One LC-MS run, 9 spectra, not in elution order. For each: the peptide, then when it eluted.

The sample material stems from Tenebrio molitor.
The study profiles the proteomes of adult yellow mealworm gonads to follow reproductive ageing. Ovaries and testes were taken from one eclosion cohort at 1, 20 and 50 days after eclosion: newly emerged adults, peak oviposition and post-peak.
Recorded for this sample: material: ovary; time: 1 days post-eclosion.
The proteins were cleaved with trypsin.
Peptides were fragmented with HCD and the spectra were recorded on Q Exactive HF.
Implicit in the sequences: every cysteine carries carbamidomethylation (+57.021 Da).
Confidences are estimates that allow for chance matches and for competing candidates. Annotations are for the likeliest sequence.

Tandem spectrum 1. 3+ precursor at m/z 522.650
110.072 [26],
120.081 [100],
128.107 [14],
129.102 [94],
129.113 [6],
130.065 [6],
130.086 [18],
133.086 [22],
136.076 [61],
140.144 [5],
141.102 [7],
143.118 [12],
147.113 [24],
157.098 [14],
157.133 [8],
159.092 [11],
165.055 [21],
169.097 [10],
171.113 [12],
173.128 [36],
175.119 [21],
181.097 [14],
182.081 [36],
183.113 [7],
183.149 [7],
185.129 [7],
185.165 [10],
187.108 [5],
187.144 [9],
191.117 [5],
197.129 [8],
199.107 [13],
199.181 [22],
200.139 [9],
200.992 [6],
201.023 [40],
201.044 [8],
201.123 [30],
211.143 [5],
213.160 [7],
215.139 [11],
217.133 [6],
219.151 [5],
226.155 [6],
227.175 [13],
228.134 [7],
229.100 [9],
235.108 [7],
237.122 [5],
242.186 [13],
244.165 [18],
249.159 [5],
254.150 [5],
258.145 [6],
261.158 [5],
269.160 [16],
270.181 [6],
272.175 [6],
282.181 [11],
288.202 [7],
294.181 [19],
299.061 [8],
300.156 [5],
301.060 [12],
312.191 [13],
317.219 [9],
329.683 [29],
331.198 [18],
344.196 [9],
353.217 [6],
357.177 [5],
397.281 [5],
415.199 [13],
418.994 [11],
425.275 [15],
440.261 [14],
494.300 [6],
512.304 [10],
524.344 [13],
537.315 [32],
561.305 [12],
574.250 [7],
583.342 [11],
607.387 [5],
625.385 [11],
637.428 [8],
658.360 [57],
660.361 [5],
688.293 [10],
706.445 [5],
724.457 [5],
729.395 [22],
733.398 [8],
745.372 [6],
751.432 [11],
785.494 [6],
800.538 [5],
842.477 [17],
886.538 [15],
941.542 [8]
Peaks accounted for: 147.113 [y1 +K]; 244.165 [y2 +P]; 331.198 [y3 +S]; 561.305 [y5 +MV]; 658.360 [y6 +P]; 329.683 [y6^2]; 729.395 [y7 +A]; 842.477 [y8 +L]; 941.542 [y9 +V]; 201.123 [b2 +VT]; 512.304 [b5 +PTL]; 625.385 [b6 +I]; 724.457 [b7 +V]; 129.102 [y1-H2O]; 130.086 [y1-NH3]; 226.155 [y2-H2O]; 157.098 [y3-H2O^2]; 183.113 [b2-H2O]; 494.300 [b5-H2O]; 607.387 [b6-H2O]; 706.445 [b7-H2O]; 173.128 [a2]; 270.181 [a3]; 282.181 [int LAP]; 294.181 [int PTL-H2O]; 300.156 [int TPT]; 312.191 [int PTL]; 397.281 [int IVLA]; 415.199 [int PMVS]; 425.275 [int PTLI]; 524.344 [int PTLIV]; 637.428 [int PTLIVL]
Interpretation: VTPTLIVLAPMVSPK
Confidence in the match: almost certain
Next best: none in contention
Recorded at 112.3 min

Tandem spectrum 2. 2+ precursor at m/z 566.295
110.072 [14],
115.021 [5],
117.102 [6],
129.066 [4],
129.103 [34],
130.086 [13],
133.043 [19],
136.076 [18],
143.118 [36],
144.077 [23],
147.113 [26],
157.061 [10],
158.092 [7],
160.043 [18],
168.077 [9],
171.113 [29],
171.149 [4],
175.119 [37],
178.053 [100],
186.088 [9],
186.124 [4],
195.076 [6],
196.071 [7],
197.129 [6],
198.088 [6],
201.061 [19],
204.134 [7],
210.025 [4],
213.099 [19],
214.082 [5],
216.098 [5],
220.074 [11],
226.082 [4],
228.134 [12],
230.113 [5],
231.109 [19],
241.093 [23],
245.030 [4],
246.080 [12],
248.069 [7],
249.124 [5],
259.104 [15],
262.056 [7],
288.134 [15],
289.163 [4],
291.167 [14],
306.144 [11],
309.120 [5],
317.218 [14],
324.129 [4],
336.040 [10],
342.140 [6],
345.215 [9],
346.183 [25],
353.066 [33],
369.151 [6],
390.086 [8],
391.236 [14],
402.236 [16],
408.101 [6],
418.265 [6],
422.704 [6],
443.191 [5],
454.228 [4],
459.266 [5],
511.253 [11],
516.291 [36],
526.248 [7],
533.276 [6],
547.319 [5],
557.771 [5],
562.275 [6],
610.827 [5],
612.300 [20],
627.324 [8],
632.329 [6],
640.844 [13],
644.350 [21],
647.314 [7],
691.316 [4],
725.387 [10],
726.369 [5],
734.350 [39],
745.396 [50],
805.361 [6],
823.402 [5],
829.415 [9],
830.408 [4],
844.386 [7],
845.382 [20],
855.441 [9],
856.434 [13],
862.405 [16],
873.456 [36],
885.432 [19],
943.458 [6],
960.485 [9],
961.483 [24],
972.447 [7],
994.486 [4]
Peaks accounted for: 147.113 [y1 +K]; 345.215 [y3 +PT]; 402.236 [y4 +G]; 533.276 [y5 +M]; 647.314 [y6 +N]; 734.350 [y7 +S]; 862.405 [y8 +Q]; 961.483 [y9 +V]; 171.113 [b2 +AV]; 129.103 [y1-H2O]; 130.086 [y1-NH3]; 845.382 [y8-NH3]; 422.704 [y8-H2O^2]; 143.118 [a2]
Interpretation: AVVQSNMGPTK
Confidence in the match: almost certain
Next best: none in contention
Further peaks fit a co-eluting peptide: CSCLTGYSGK, charge 2, m/z 566.74; its peaks: 204.134 [y2]; 248.069 [b2]; 291.167 [y3]; 408.101 [b3]; 454.228 [y4]; 511.253 [y5]; 612.300 [y6]; 725.387 [y7]; 972.447 [y9]
Recorded at 22.0 min

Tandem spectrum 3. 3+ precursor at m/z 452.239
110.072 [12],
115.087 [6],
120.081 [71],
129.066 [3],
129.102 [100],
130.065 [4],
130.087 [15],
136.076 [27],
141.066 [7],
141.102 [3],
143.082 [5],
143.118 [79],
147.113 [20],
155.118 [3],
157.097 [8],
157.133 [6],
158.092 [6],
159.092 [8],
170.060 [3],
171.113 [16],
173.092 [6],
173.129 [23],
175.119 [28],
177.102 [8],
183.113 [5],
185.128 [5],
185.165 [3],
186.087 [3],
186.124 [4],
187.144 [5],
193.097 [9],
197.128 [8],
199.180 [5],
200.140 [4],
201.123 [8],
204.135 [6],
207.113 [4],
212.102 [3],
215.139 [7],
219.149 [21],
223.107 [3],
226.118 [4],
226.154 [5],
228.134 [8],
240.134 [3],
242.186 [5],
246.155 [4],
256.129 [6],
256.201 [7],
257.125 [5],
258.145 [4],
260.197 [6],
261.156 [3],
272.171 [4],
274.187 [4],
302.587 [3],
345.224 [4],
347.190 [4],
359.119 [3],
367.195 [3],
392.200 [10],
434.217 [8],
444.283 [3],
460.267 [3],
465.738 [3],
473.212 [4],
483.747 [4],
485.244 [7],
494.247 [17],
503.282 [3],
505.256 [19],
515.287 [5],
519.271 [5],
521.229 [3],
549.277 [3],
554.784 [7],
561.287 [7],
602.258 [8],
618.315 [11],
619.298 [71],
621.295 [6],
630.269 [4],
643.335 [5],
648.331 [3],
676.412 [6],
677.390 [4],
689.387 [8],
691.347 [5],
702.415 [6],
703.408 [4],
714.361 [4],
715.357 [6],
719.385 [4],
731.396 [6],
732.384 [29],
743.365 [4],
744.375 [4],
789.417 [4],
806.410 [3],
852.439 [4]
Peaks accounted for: 147.113 [y1 +K]; 347.190 [y3 +AE]; 561.287 [y5 +VD]; 689.387 [y6 +K]; 852.439 [y7 +Y]; 483.747 [y8^2 +N]; 519.271 [y9^2 +A]; 554.784 [y10^2 +A]; 129.102 [y1-H2O]; 130.087 [y1-NH3]; 258.145 [y2-H2O]; 485.244 [b5-H2O]; 219.149 [a2]; 257.125 [int AAN]; 120.081 [imm. F]; 136.076 [imm. Y]
Interpretation: FVAANYKVDAEK
Confidence in the match: almost certain
Next best: none in contention
Further peaks fit a co-eluting peptide: GLINACVR, charge 2, m/z 451.75; its peaks: 171.113 [b2]; 175.119 [y1]; 274.187 [y2]; 434.217 [y3]; 505.256 [y4]; 619.298 [y5]; 732.384 [y6]
Recorded at 39.8 min

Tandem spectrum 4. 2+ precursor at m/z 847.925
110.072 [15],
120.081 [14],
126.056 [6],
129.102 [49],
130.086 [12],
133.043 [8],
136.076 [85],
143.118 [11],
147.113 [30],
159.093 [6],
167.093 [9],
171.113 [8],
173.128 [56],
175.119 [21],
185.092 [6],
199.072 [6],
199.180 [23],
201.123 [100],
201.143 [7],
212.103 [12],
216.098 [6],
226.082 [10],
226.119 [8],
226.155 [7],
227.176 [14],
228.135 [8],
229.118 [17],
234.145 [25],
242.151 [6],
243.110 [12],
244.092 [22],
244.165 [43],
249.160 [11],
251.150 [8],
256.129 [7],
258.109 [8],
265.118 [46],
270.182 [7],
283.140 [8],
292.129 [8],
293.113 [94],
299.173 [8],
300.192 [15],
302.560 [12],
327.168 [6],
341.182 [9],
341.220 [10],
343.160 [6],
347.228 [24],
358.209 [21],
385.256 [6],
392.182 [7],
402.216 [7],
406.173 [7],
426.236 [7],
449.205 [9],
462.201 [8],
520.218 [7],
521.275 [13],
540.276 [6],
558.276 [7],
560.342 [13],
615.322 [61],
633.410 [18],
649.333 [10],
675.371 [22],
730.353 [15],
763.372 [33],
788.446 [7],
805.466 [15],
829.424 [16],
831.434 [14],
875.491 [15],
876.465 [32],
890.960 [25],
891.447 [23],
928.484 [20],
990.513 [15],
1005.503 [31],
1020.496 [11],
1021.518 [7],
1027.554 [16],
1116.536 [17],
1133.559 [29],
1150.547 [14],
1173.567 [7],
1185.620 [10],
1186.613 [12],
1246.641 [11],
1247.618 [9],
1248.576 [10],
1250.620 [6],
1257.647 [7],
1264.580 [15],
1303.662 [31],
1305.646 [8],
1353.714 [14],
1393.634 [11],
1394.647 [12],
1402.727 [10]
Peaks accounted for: 147.113 [y1 +K]; 244.165 [y2 +P]; 358.209 [y3 +N]; 521.275 [y4 +Y]; 649.333 [y5 +Q]; 763.372 [y6 +N]; 876.465 [y7 +I]; 1005.503 [y8 +E]; 1133.559 [y9 +Q]; 1246.641 [y10 +L]; 1303.662 [y11 +G]; 1402.727 [y12 +V]; 293.113 [b2 +YE]; 392.182 [b3 +V]; 449.205 [b4 +G]; 129.102 [y1-H2O]; 130.086 [y1-NH3]; 226.155 [y2-H2O]; 341.182 [y3-NH3]; 1116.536 [y9-NH3]; 558.276 [y9-H2O^2]; 265.118 [a2]; 270.182 [int VGL]; 299.173 [int GLQ]; 406.173 [int NQY]; 520.218 [int NQYN]; 136.076 [imm. Y]
Interpretation: YEVGLQEINQYNPK
Confidence in the match: almost certain
Next best: none in contention
Recorded at 85.6 min

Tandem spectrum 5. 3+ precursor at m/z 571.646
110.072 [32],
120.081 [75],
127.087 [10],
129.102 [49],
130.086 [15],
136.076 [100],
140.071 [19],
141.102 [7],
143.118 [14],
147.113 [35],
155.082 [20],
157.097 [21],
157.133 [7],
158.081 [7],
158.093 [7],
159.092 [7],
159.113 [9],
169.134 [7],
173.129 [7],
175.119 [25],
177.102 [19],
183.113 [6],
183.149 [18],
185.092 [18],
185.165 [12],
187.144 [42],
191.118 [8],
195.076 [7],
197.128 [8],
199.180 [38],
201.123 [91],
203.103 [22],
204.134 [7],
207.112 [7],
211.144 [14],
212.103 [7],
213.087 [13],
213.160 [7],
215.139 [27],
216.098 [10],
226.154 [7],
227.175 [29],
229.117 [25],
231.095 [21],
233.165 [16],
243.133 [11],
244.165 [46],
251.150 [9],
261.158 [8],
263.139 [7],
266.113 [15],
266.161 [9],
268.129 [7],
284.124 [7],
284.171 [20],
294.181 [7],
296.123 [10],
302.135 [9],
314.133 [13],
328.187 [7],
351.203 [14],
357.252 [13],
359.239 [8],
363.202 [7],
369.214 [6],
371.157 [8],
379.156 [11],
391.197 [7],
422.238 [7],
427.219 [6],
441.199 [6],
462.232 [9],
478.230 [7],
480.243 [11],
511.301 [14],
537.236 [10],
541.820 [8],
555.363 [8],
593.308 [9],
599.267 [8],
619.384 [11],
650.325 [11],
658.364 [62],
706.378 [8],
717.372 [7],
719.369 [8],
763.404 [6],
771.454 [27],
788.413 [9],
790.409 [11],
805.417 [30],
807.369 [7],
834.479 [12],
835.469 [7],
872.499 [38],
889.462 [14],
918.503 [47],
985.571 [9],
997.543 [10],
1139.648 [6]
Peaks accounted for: 147.113 [y1 +K]; 284.171 [y2 +H]; 511.301 [y4 +NL]; 658.364 [y5 +F]; 771.454 [y6 +I]; 872.499 [y7 +T]; 985.571 [y8 +L]; 541.820 [y9^2 +P]; 1139.648 [y10 +G]; 231.095 [b2 +ET]; 129.102 [y1-H2O]; 130.086 [y1-NH3]; 266.161 [y2-H2O]; 213.087 [b2-H2O]; 314.133 [b3-H2O]; 427.219 [b4-H2O]; 203.103 [a2]; 266.113 [int EGP-H2O]; 284.124 [int EGP]; 369.214 [int GPLT]; 110.072 [imm. H]; 120.081 [imm. F]
Interpretation: ETTLEGPLTIFNLHK
Confidence in the match: almost certain
Next best: none in contention
Recorded at 103.8 min

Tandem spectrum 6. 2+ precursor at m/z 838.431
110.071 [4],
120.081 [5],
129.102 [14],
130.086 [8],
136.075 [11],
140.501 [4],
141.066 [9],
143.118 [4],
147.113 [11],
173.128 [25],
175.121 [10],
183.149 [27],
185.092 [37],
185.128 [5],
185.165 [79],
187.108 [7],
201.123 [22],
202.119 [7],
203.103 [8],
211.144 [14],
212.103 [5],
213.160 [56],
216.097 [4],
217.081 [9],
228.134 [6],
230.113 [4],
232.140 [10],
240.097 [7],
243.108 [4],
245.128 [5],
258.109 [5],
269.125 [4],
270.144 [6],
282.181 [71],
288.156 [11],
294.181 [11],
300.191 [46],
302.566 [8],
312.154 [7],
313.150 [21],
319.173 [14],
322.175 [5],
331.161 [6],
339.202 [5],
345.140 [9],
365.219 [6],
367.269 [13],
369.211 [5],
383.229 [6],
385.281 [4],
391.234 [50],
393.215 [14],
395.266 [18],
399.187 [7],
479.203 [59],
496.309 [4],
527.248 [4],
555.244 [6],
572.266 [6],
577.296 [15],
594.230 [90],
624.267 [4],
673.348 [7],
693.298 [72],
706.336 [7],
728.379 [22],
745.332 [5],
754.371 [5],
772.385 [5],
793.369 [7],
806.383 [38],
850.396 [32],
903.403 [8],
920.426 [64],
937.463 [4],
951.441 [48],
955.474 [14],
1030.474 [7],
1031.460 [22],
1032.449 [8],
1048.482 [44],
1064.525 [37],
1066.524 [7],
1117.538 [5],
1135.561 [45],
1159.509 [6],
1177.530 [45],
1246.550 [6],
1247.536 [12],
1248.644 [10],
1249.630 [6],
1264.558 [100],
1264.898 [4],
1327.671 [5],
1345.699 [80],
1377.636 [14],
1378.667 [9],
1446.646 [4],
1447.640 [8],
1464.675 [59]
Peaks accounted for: 147.113 [y1 +K]; 294.181 [y2 +F]; 391.234 [y3 +P]; 577.296 [y5 +GE]; 706.336 [y6 +E]; 793.369 [y7 +S]; 850.396 [y8 +G]; 951.441 [y9 +T]; 1064.525 [y10 +L]; 1135.561 [y11 +A]; 1248.644 [y12 +I]; 1345.699 [y13 +P]; 673.348 [y13^2]; 203.103 [b2 +TT]; 331.161 [b3 +Q]; 129.102 [y1-H2O]; 130.086 [y1-NH3]; 728.379 [y14-H2O^2]; 185.092 [b2-H2O]; 313.150 [b3-H2O]; 282.181 [int PIA]; 339.202 [int QPI]; 395.266 [int PIAL]; 496.309 [int PIALT]; 120.081 [imm. F]
Interpretation: TTQPIALTGSEGEPFK
Confidence in the match: almost certain
Next best: none in contention
Further peaks fit a co-eluting peptide: LVSLSEQNLVDCSGR, charge 2, m/z 838.92; its peaks: 213.160 [b2]; 232.140 [y2]; 300.191 [b3]; 319.173 [y3]; 479.203 [y4]; 594.230 [y5]; 693.298 [y6]; 806.383 [y7]; 920.426 [y8]; 1048.482 [y9]; 1177.530 [y10]; 1264.558 [y11]; 1377.636 [y12]; 1464.675 [y13]
Recorded at 79.3 min

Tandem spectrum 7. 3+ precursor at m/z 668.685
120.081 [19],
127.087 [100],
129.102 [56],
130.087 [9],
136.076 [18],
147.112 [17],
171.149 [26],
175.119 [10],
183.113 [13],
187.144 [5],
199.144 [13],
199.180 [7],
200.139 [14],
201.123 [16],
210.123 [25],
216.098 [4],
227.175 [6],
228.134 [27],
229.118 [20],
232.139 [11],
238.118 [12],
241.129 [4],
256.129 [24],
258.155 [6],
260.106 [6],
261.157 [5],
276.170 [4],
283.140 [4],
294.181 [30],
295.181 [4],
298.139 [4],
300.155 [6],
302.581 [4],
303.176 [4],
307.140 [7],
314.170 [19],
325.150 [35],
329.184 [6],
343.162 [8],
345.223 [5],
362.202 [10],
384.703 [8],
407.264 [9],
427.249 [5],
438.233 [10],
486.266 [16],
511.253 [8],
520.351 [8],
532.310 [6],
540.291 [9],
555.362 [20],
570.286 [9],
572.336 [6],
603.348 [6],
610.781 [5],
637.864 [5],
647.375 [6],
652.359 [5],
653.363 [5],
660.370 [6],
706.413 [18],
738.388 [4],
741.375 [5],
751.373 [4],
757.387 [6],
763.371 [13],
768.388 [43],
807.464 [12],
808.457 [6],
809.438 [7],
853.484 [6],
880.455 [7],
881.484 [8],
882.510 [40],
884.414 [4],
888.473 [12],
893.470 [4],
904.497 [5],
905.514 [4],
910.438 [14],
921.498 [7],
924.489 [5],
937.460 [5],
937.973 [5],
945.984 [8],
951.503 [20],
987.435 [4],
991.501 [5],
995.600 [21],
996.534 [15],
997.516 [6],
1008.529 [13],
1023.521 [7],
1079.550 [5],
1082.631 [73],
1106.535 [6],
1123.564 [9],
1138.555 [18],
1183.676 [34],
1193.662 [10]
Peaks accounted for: 147.112 [y1 +K]; 294.181 [y2 +F]; 407.264 [y3 +I]; 520.351 [y4 +L]; 706.413 [y6 +GE]; 807.464 [y7 +T]; 921.498 [y8 +N]; 1008.529 [y9 +S]; 1123.564 [y10 +D]; 888.473 [y16^2]; 945.984 [y17^2 +D]; 229.118 [b2 +LD]; 486.266 [b4 +TR]; 768.388 [b7 +PGQ]; 384.703 [b7^2]; 881.484 [b8 +L]; 129.102 [y1-H2O]; 130.087 [y1-NH3]; 276.170 [y2-H2O]; 991.501 [y9-NH3]; 1106.535 [y10-NH3]; 937.460 [y17-NH3^2]; 751.373 [b7-NH3]; 201.123 [a2]; 853.484 [a8]; 283.140 [int PGQ]; 300.155 [int GEL]; 511.253 [int PGQLD]; 120.081 [imm. F]
Interpretation: LDTRPGQLDSNTGELIFK
Confidence in the match: almost certain
Next best: none in contention
Recorded at 87.3 min

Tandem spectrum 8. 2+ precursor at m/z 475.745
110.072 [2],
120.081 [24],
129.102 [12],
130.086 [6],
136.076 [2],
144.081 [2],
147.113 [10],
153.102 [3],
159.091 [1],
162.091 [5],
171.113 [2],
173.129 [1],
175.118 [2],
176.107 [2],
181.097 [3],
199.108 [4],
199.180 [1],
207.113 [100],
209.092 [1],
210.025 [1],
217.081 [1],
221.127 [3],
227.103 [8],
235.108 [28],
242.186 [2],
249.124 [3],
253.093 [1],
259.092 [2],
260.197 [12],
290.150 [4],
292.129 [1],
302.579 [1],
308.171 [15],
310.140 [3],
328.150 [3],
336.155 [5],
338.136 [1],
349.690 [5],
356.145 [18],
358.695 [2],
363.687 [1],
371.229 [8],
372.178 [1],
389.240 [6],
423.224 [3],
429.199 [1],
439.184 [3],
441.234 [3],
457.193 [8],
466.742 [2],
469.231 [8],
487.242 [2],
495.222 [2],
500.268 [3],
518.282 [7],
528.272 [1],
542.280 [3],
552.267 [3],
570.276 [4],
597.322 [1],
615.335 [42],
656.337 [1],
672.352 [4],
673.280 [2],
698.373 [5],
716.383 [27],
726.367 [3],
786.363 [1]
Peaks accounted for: 147.113 [y1 +K]; 260.197 [y2 +L]; 389.240 [y3 +E]; 518.282 [y4 +E]; 615.335 [y5 +P]; 308.171 [y5^2]; 716.383 [y6 +T]; 358.695 [y6^2]; 235.108 [b2 +SF]; 336.155 [b3 +T]; 129.102 [y1-H2O]; 130.086 [y1-NH3]; 242.186 [y2-H2O]; 371.229 [y3-H2O]; 500.268 [y4-H2O]; 597.322 [y5-H2O]; 698.373 [y6-H2O]; 349.690 [y6-H2O^2]; 423.224 [y7-H2O^2]; 673.280 [b6-H2O]; 786.363 [b7-H2O]; 207.113 [a2]; 466.742 [precursor-H2O^2]; 171.113 [int TP-CO]; 181.097 [int TP-H2O]; 199.108 [int TP]; 209.092 [int PE-H2O]; 221.127 [int FT-CO]; 227.103 [int PE]; 249.124 [int FT]; 259.092 [int EE]; 310.140 [int TPE-H2O]; 328.150 [int TPE]; 338.136 [int PEE-H2O]; 356.145 [int PEE]; 372.178 [int EEL]; 457.193 [int TPEE]; 469.231 [int PEEL]; 120.081 [imm. F]
Interpretation: SFTPEELK
Confidence in the match: almost certain
Next best: none in contention
Recorded at 45.8 min

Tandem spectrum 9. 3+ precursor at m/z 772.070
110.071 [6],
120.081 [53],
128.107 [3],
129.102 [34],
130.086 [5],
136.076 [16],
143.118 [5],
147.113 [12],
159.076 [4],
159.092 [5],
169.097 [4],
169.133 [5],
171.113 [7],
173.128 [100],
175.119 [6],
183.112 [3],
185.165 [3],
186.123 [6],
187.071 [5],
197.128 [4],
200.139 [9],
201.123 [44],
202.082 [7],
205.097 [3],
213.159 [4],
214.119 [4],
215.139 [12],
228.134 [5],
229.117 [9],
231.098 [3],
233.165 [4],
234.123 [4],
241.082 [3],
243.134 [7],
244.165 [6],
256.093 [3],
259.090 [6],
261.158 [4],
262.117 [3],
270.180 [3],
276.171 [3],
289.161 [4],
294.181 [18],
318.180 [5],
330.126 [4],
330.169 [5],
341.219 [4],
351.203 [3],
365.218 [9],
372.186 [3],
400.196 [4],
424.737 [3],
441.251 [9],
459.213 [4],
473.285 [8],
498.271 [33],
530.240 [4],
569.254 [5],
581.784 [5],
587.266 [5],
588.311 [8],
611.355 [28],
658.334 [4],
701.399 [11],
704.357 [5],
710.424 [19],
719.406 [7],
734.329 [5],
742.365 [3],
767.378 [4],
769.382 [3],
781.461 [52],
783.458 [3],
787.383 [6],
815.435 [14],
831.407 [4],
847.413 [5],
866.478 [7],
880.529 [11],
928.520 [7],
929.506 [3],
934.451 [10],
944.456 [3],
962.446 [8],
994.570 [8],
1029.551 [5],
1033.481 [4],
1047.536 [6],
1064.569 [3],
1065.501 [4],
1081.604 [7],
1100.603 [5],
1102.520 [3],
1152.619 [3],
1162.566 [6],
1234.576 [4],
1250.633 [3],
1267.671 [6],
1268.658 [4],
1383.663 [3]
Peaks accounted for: 147.113 [y1 +K]; 294.181 [y2 +F]; 441.251 [y3 +F]; 498.271 [y4 +G]; 611.355 [y5 +I]; 710.424 [y6 +V]; 781.461 [y7 +A]; 880.529 [y8 +V]; 994.570 [y9 +N]; 1081.604 [y10 +S]; 1267.671 [y12 +DA]; 201.123 [b2 +TV]; 330.169 [b3 +E]; 459.213 [b4 +E]; 530.240 [b5 +A]; 658.334 [b6 +K]; 787.383 [b7 +E]; 934.451 [b8 +F]; 1047.536 [b9 +I]; 1162.566 [b10 +D]; 581.784 [b10^2]; 767.378 [b14^2]; 129.102 [y1-H2O]; 130.086 [y1-NH3]; 276.171 [y2-H2O]; 1064.569 [y10-NH3]; 1250.633 [y12-NH3]; 183.112 [b2-H2O]; 173.128 [a2]; 143.118 [int VA-CO]; 159.076 [int AS]; 171.113 [int VA]; 185.165 [int VI-CO]; 186.123 [int NV-CO]; 187.071 [int DA]; 200.139 [int AK]; 202.082 [int SN]; 205.097 [int GF]; 213.159 [int VI]; 214.119 [int NV]; 229.117 [int VE]; 231.098 [int EE-CO]; 233.165 [int FI-CO]; 241.082 [int EE-H2O]; 259.090 [int EE]; 261.158 [int FI]; 270.180 [int VAV]; 318.180 [int IGF]; 341.219 [int AVIG]; 372.186 [int ASNV]; 120.081 [imm. F]
Interpretation: TVEEAKEFIDASNVAVIGFFK
Confidence in the match: almost certain
Next best: none in contention
Recorded at 115.7 min